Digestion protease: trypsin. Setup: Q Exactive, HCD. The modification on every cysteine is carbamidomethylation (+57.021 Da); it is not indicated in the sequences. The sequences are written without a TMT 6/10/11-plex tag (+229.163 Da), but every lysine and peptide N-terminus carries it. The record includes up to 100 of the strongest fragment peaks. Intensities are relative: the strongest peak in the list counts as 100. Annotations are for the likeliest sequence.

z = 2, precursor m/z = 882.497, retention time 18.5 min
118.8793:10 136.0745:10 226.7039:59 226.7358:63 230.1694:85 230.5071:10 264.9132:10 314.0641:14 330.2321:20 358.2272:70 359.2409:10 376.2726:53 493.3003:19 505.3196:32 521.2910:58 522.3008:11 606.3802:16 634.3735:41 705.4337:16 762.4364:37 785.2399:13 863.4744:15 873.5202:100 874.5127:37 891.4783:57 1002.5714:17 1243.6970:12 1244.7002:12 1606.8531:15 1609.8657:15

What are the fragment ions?
376.2726 [y1]; 505.3196 [y2]; 705.4337 [y4]; 873.5202 [y6]; 1002.5714 [y7]; 1243.6970 [y9]; 358.2272 [b1]; 521.2910 [b2]; 634.3735 [b3]; 762.4364 [b4]; 891.4783 [b5]; 359.2409 [y1-NH3]; 330.2321 [a1]; 493.3003 [a2]; 606.3802 [a3]; 863.4744 [a5]; 136.0745 [Imm-Y]; 230.1694 [whole tag]; 522.3008 [b2 isotope]; 874.5127 [y6 isotope]; 1244.7002 [y9 isotope]

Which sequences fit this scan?
QYIQEPATVEK (99%)

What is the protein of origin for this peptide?
Mitochondrial ATP synthase subunit G protein (C24_LOCUS19633, A0A5S9XWZ1), residues 55 to 65; number of other genes with the same peptide: 1.

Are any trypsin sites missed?
Count: 0.

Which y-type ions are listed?
y1, y2, y4, y6, y7 and y9.